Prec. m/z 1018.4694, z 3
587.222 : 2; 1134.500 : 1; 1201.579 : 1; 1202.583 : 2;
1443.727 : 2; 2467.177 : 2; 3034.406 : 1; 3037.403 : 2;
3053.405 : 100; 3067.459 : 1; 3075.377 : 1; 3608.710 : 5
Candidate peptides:
- SHMSGSPGPGGSNTAPSTPVIGGSDKPGMEEK (60%)
- something else (40%)
Measured neutral mass: 3052.386 Da
Assignments:
1134.500: y11+
1443.727: y14+
2467.177: y26+
587.222: b6+
3053.405: precursor+

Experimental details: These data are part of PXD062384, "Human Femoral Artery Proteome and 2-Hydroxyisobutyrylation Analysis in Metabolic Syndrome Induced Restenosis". Sample from Homo sapiens. Proteins were proteolysed with trypsin. Mass spectrometer: timsTOF Pro. Fragment peaks have been charge-reduced to 1+ wherever their charge could be determined.